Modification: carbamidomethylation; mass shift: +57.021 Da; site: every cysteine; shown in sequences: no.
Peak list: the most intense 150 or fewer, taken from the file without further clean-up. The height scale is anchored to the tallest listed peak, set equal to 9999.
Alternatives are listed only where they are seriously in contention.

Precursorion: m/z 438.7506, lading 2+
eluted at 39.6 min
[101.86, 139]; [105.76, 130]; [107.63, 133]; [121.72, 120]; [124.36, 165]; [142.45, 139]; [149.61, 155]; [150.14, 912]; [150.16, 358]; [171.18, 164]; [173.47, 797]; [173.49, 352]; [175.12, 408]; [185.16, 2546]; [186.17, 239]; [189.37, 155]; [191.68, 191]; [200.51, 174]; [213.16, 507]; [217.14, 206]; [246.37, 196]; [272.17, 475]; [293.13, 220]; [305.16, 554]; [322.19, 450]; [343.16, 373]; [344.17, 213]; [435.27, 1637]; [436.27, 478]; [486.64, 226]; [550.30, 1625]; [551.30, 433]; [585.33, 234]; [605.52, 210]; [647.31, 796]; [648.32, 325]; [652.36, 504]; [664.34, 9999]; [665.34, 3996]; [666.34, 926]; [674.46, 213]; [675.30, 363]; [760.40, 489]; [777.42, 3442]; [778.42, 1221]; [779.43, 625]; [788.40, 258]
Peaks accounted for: y5 at 664.34, y5 isotope at 665.34, y6 at 777.42, a2 at 185.16, y3 at 435.27, y4 at 550.30, y6 isotope at 778.42, y5 2nd isotope at 666.34, y5-NH3 at 647.31, y6 2nd isotope at 779.43, y2-NH3 at 305.16, b2 at 213.16, y6-NH3 at 760.40, y3 isotope at 436.27, y2 at 322.19, y4 isotope at 551.30, y1 at 175.12, internal LND at 343.16, y5-NH3 isotope at 648.32, a2 isotope at 186.17
Possible peptides:
- VLNDIFR [confident]
Mods: none
Elemental formula: C40H65N11O11
Bonds covered: 6 of 6
Cleavage: one end was not made by the enzyme

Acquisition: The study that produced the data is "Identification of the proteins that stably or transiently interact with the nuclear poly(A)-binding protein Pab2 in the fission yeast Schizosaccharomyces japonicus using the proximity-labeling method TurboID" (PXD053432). The sample was obtained from Schizosaccharomyces japonicus. The sample: material: vegetative cells; genotype: parental strain (untagged); treatment: no bait (parental control); extract: streptavidin enrichment of biotinylated proteins. Digestion protease: trypsin. How were the spectra acquired? On Orbitrap Fusion, using HCD.